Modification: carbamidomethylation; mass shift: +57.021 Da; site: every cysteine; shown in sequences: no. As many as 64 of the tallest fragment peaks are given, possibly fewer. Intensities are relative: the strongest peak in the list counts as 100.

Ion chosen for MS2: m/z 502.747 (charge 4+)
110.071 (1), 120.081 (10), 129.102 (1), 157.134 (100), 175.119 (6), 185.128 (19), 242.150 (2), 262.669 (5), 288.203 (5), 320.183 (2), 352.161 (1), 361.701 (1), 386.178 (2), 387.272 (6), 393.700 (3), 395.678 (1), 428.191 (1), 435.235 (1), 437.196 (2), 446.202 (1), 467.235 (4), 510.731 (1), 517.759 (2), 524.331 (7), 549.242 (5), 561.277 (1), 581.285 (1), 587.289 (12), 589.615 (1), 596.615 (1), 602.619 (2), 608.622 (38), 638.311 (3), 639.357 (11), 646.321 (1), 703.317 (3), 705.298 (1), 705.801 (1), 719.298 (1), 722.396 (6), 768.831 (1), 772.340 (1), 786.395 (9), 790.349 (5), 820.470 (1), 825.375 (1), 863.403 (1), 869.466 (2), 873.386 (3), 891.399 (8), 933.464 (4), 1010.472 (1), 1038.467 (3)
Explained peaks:
175.119  y1 +R
288.203  y2 +L
387.272  y3 +V
524.331  y4 +H
262.669  y4++
639.357  y5 +D
320.183  y5++
786.395  y6 +M[Oxidation]
393.700  y6++
933.464  y7 +F
467.235  y7++
517.759  y8++ +T
561.277  y9++ +S
638.311  y11++ +PG
589.615  y15+++
608.622  y16+++ +G
646.321  y17+++ +I
185.128  b2 +AI
242.150  b3 +G
722.396  y6-CH4SO
361.701  y6-CH4SO++
869.466  y7-CH4SO
435.235  y7-CH4SO++
157.134  a2
352.161  int(DHV)
386.178  int(GGDR)
110.071  imm. H
120.081  imm. F
Candidates, best first:
1. AIGGDRYPGSTFM[Oxidation]DHVLR, confident
PTMs: oxidation on M13
Calculated monoisotopic mass: 2006.9632 Da
Cleavages seen: 13 of 17
Measured neutral mass: 2006.959 Da
Residues whose order the peaks leave open: G4-Y7, P8-G9

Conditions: Source species: Homo sapiens. Sample details: clinical group: histologically normal; time: adult; material: B cells; extract: basic reversed-phase peptide fractionation; method: basic reversed-phase fractionation, LTQ Orbitrap Velos; fraction: 14. MS/MS fragmentation: HCD.